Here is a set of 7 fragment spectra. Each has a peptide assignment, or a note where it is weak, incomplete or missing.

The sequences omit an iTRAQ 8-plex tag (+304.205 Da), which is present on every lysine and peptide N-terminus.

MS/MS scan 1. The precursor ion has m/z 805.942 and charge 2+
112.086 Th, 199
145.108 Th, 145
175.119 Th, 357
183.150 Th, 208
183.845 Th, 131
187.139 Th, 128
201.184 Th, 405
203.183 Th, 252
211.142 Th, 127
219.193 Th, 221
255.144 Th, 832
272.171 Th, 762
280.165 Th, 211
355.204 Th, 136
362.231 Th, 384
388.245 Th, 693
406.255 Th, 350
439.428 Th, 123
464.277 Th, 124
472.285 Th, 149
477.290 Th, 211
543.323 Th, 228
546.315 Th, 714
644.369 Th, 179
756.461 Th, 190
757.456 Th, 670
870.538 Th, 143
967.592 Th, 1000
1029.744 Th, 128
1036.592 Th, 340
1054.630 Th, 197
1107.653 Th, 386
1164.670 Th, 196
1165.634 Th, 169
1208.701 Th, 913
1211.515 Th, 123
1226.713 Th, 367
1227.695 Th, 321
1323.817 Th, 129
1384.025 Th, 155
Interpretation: TAS(ph)PILTASLPR (very strong, 99%)
Monoisotopic mass: 1609.8747 Da
Matched intensity: 53%
Peak annotations:
112.086 Th, 199 <imm R-NH3>
145.108 Th, 145 <none>
175.119 Th, 357 <y1>
183.150 Th, 208 <internal PI-CO>
183.845 Th, 131 <none>
187.139 Th, 128 <none>
201.184 Th, 405 <none>
203.183 Th, 252 <none>
211.142 Th, 127 <internal PI>
219.193 Th, 221 <none>
255.144 Th, 832 <y2-NH3>
272.171 Th, 762 <y2>
280.165 Th, 211 <none>
355.204 Th, 136 <none>
362.231 Th, 384 <none>
388.245 Th, 693 <none>
406.255 Th, 350 <b1>
439.428 Th, 123 <none>
464.277 Th, 124 <none>
472.285 Th, 149 <y4>
477.290 Th, 211 <b2>
543.323 Th, 228 <y5>
546.315 Th, 714 <b3-H3PO4>
644.369 Th, 179 <y6>
756.461 Th, 190 <b5-H3PO4>
757.456 Th, 670 <y7>
870.538 Th, 143 <y8>
967.592 Th, 1000 <y9>
1029.744 Th, 128 <none>
1036.592 Th, 340 <none>
1054.630 Th, 197 <none>
1107.653 Th, 386 <y11-H3PO4>
1164.670 Th, 196 <none>
1165.634 Th, 169 <none>
1208.701 Th, 913 <none>
1211.515 Th, 123 <none>
1226.713 Th, 367 <none>
1227.695 Th, 321 <none>
1323.817 Th, 129 <none>
1384.025 Th, 155 <none>

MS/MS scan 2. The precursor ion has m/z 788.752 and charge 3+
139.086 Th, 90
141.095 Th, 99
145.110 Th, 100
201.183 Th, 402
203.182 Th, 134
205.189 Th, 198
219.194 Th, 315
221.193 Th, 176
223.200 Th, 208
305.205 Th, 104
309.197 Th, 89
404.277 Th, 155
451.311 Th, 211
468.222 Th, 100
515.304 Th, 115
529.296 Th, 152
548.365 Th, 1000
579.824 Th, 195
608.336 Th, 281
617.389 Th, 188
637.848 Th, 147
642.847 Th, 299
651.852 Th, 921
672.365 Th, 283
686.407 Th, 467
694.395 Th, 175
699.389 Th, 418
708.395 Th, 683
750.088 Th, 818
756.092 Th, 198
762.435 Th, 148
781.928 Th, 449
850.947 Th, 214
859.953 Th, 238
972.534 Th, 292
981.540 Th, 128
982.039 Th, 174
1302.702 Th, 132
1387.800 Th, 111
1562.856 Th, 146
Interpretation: VSRPAGNATGSLFSS(ph)PK (very strong, 99%)
Monoisotopic mass: 2363.2460 Da
Matched intensity: 54%
Peak annotations:
139.086 Th, 90 <none>
141.095 Th, 99 <none>
145.110 Th, 100 <none>
201.183 Th, 402 <none>
203.182 Th, 134 <none>
205.189 Th, 198 <none>
219.194 Th, 315 <none>
221.193 Th, 176 <none>
223.200 Th, 208 <none>
305.205 Th, 104 <none>
309.197 Th, 89 <y3-H3PO4²⁺>
404.277 Th, 155 <b1>
451.311 Th, 211 <y1>
468.222 Th, 100 <none>
515.304 Th, 115 <none>
529.296 Th, 152 <b8²⁺>
548.365 Th, 1000 <y2>
579.824 Th, 195 <b9²⁺>
608.336 Th, 281 <b10²⁺>
617.389 Th, 188 <y3-H3PO4>
637.848 Th, 147 <none>
642.847 Th, 299 <b11-H2O²⁺>
651.852 Th, 921 <b11²⁺>
672.365 Th, 283 <none>
686.407 Th, 467 <none>
694.395 Th, 175 <none>
699.389 Th, 418 <b12-H2O²⁺>
708.395 Th, 683 <b12²⁺>
750.088 Th, 818 <none>
756.092 Th, 198 <p-H3PO4³⁺>
762.435 Th, 148 <none>
781.928 Th, 449 <b13²⁺>
850.947 Th, 214 <none>
859.953 Th, 238 <b15-H3PO4²⁺>
972.534 Th, 292 <none>
981.540 Th, 128 <none>
982.039 Th, 174 <none>
1302.702 Th, 132 <b11>
1387.800 Th, 111 <none>
1562.856 Th, 146 <b13>

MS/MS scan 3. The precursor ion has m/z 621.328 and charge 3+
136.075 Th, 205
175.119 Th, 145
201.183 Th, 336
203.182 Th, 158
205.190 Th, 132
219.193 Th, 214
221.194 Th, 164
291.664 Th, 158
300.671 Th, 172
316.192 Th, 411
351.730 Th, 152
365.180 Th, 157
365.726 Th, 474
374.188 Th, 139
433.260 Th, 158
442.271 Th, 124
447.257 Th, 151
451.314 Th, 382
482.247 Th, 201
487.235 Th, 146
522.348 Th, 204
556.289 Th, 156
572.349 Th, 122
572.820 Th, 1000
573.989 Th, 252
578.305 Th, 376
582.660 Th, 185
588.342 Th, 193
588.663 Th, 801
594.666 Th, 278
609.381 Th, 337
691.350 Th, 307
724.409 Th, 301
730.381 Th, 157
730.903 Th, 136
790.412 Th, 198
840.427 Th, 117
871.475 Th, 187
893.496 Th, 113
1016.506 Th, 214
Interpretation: RTS(ph)VYFDSAK (strong, 90%) or RT(ph)SVYFDSAK (very weak, 5%)
Same sequence; the site is what is uncertain.
Monoisotopic mass: 1860.9596 Da
Matched intensity: 42%
Peak annotations for the first candidate:
136.075 Th, 205 <imm Y>
175.119 Th, 145 <none>
201.183 Th, 336 <none>
203.182 Th, 158 <none>
205.190 Th, 132 <none>
219.193 Th, 214 <none>
221.194 Th, 164 <none>
291.664 Th, 158 <none>
300.671 Th, 172 <none>
316.192 Th, 411 <b3-H3PO4²⁺>
351.730 Th, 152 <none>
365.180 Th, 157 <b3²⁺>
365.726 Th, 474 <b4-H3PO4²⁺>
374.188 Th, 139 <none>
433.260 Th, 158 <none>
442.271 Th, 124 <none>
447.257 Th, 151 <b5-H3PO4²⁺>
451.314 Th, 382 <y1>
482.247 Th, 201 <none>
487.235 Th, 146 <b5-H2O²⁺>
522.348 Th, 204 <y2>
556.289 Th, 156 <none>
572.349 Th, 122 <none>
572.820 Th, 1000 <none>
573.989 Th, 252 <none>
578.305 Th, 376 <b7-H3PO4²⁺>
582.660 Th, 185 <none>
588.342 Th, 193 <none>
588.663 Th, 801 <p-H3PO4³⁺>
594.666 Th, 278 <none>
609.381 Th, 337 <y3>
691.350 Th, 307 <none>
724.409 Th, 301 <y4>
730.381 Th, 157 <none>
730.903 Th, 136 <none>
790.412 Th, 198 <none>
840.427 Th, 117 <none>
871.475 Th, 187 <y5>
893.496 Th, 113 <none>
1016.506 Th, 214 <none>

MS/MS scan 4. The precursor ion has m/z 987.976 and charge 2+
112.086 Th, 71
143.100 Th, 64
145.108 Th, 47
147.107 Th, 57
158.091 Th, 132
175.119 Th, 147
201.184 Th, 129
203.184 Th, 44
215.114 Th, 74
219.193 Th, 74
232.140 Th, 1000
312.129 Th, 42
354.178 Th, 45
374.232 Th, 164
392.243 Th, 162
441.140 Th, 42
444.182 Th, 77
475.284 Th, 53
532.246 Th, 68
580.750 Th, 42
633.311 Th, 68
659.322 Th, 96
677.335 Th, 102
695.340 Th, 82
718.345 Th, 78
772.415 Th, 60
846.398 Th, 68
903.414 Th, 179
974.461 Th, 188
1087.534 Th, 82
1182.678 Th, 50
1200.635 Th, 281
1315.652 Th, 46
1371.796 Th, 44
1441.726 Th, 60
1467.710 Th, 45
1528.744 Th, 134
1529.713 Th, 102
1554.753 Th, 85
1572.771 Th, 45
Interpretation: STS(ph)DLLAGGASVANDGR (weak, 45%) or ST(ph)SDLLAGGASVANDGR (very weak, 30%) or S(ph)TSDLLAGGASVANDGR (very weak, 25%)
Same sequence; the site is what is uncertain.
Peak annotations for the first candidate:
112.086 Th, 71 <imm R-NH3>
143.100 Th, 64 <none>
145.108 Th, 47 <none>
147.107 Th, 57 <none>
158.091 Th, 132 <y1-NH3>
175.119 Th, 147 <y1>
201.184 Th, 129 <none>
203.184 Th, 44 <none>
215.114 Th, 74 <y2-NH3>
219.193 Th, 74 <none>
232.140 Th, 1000 <y2>
312.129 Th, 42 <none>
354.178 Th, 45 <none>
374.232 Th, 164 <none>
392.243 Th, 162 <b1>
441.140 Th, 42 <none>
444.182 Th, 77 <y4-NH3>
475.284 Th, 53 <b2-H2O>
532.246 Th, 68 <y5>
580.750 Th, 42 <none>
633.311 Th, 68 <none>
659.322 Th, 96 <none>
677.335 Th, 102 <b4-H3PO4>
695.340 Th, 82 <none>
718.345 Th, 78 <y7>
772.415 Th, 60 <none>
846.398 Th, 68 <y9>
903.414 Th, 179 <y10>
974.461 Th, 188 <y11>
1087.534 Th, 82 <y12>
1182.678 Th, 50 <none>
1200.635 Th, 281 <y13>
1315.652 Th, 46 <y14>
1371.796 Th, 44 <none>
1441.726 Th, 60 <none>
1467.710 Th, 45 <none>
1528.744 Th, 134 <none>
1529.713 Th, 102 <none>
1554.753 Th, 85 <none>
1572.771 Th, 45 <none>

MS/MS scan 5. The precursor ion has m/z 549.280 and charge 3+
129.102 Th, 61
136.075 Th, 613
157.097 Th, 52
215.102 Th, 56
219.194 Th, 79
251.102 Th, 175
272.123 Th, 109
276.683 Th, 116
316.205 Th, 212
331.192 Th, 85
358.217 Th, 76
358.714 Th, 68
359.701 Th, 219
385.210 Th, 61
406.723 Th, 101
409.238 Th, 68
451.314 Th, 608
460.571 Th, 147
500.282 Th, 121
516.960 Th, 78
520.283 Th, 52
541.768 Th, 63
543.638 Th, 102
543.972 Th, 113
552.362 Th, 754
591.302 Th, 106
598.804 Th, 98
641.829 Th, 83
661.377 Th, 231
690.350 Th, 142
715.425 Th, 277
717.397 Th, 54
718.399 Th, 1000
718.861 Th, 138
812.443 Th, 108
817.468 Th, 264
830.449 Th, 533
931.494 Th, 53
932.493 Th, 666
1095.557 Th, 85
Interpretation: T(ph)VEDVGRSSRR (moderate, 80%)
Peak annotations:
129.102 Th, 61 <none>
136.075 Th, 613 <none>
157.097 Th, 52 <none>
215.102 Th, 56 <none>
219.194 Th, 79 <none>
251.102 Th, 175 <none>
272.123 Th, 109 <internal DVG>
276.683 Th, 116 <none>
316.205 Th, 212 <none>
331.192 Th, 85 <y5²⁺>
358.217 Th, 76 <none>
358.714 Th, 68 <none>
359.701 Th, 219 <y6²⁺>
385.210 Th, 61 <none>
406.723 Th, 101 <none>
409.238 Th, 68 <y7²⁺>
451.314 Th, 608 <none>
460.571 Th, 147 <none>
500.282 Th, 121 <none>
516.960 Th, 78 <none>
520.283 Th, 52 <none>
541.768 Th, 63 <none>
543.638 Th, 102 <none>
543.972 Th, 113 <none>
552.362 Th, 754 <none>
591.302 Th, 106 <none>
598.804 Th, 98 <none>
641.829 Th, 83 <none>
661.377 Th, 231 <y5>
690.350 Th, 142 <none>
715.425 Th, 277 <none>
717.397 Th, 54 <none>
718.399 Th, 1000 <y6>
718.861 Th, 138 <none>
812.443 Th, 108 <none>
817.468 Th, 264 <y7>
830.449 Th, 533 <b5-H3PO4>
931.494 Th, 53 <none>
932.493 Th, 666 <y8>
1095.557 Th, 85 <none>

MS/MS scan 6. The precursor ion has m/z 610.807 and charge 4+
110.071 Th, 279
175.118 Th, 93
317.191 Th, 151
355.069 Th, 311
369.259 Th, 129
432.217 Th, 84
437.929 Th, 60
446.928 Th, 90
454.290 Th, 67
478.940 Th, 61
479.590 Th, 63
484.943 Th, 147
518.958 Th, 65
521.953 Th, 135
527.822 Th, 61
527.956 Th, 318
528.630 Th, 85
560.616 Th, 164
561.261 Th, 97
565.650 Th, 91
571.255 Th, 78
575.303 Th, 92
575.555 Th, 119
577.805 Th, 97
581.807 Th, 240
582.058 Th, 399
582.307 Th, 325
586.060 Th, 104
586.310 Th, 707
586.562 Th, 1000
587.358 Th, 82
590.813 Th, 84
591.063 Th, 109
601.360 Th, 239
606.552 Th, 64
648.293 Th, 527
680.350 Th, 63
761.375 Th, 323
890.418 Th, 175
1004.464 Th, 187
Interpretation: KTS(ph)FFHNELSEDAAR (moderate, 70%) or KT(ph)SFFHNELSEDAAR (very weak, 30%)
Same sequence; the site is what is uncertain.
Peak annotations for the first candidate:
110.071 Th, 279 <imm H>
175.118 Th, 93 <y1>
317.191 Th, 151 <y3>
355.069 Th, 311 <none>
369.259 Th, 129 <b1²⁺>
432.217 Th, 84 <y4>
437.929 Th, 60 <none>
446.928 Th, 90 <none>
454.290 Th, 67 <b3-H3PO4²⁺>
478.940 Th, 61 <none>
479.590 Th, 63 <b6³⁺>
484.943 Th, 147 <none>
518.958 Th, 65 <none>
521.953 Th, 135 <none>
527.822 Th, 61 <b4-H3PO4²⁺>
527.956 Th, 318 <none>
528.630 Th, 85 <none>
560.616 Th, 164 <b8³⁺>
561.261 Th, 97 <y5>
565.650 Th, 91 <none>
571.255 Th, 78 <none>
575.303 Th, 92 <none>
575.555 Th, 119 <none>
577.805 Th, 97 <none>
581.807 Th, 240 <none>
582.058 Th, 399 <none>
582.307 Th, 325 <none>
586.060 Th, 104 <none>
586.310 Th, 707 <p-H3PO4⁴⁺>
586.562 Th, 1000 <p-H3PO4⁴⁺ 13C>
587.358 Th, 82 <none>
590.813 Th, 84 <none>
591.063 Th, 109 <none>
601.360 Th, 239 <b5-H3PO4²⁺>
606.552 Th, 64 <p-NH3⁴⁺>
648.293 Th, 527 <y6>
680.350 Th, 63 <none>
761.375 Th, 323 <y7>
890.418 Th, 175 <y8>
1004.464 Th, 187 <y9>

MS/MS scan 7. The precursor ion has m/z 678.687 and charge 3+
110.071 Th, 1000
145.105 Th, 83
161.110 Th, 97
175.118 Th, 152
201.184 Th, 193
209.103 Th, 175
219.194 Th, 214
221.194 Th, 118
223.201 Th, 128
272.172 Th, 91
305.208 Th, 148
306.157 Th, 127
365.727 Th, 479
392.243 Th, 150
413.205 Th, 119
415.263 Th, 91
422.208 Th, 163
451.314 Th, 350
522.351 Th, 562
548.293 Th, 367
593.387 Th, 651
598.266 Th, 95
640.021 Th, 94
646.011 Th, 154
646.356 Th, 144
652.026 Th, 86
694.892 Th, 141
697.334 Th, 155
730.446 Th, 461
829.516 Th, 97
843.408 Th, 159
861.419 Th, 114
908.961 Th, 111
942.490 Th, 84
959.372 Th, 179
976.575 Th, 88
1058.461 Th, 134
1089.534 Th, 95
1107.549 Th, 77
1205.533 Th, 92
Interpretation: SSS(ph)PTDVFVHAAK (strong, 85%) or SS(ph)SPTDVFVHAAK (very weak, 15%)
Same sequence; the site is what is uncertain.
Monoisotopic mass: 2033.0444 Da
Matched intensity: 66%
Peak annotations for the first candidate:
110.071 Th, 1000 <imm H>
145.105 Th, 83 <none>
161.110 Th, 97 <none>
175.118 Th, 152 <none>
201.184 Th, 193 <none>
209.103 Th, 175 <internal HA>
219.194 Th, 214 <none>
221.194 Th, 118 <none>
223.201 Th, 128 <none>
272.172 Th, 91 <none>
305.208 Th, 148 <whole tag>
306.157 Th, 127 <none>
365.727 Th, 479 <y4²⁺>
392.243 Th, 150 <b1>
413.205 Th, 119 <none>
415.263 Th, 91 <y5²⁺>
422.208 Th, 163 <none>
451.314 Th, 350 <y1>
522.351 Th, 562 <y2>
548.293 Th, 367 <b3-H3PO4>
593.387 Th, 651 <y3>
598.266 Th, 95 <none>
640.021 Th, 94 <none>
646.011 Th, 154 <none>
646.356 Th, 144 <y9²⁺>
652.026 Th, 86 <none>
694.892 Th, 141 <y10²⁺>
697.334 Th, 155 <none>
730.446 Th, 461 <y4>
829.516 Th, 97 <y5>
843.408 Th, 159 <none>
861.419 Th, 114 <b6-H3PO4>
908.961 Th, 111 <none>
942.490 Th, 84 <none>
959.372 Th, 179 <none>
976.575 Th, 88 <y6>
1058.461 Th, 134 <b7>
1089.534 Th, 95 <none>
1107.549 Th, 77 <b8-H3PO4>
1205.533 Th, 92 <b8>

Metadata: Organism of origin: Phaeodactylum tricornutum. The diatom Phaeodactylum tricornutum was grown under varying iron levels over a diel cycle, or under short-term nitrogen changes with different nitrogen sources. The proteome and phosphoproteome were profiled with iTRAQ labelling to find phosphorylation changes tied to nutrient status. Enzymatic digestion was performed using trypsin. Data acquired on LTQ Orbitrap Velos.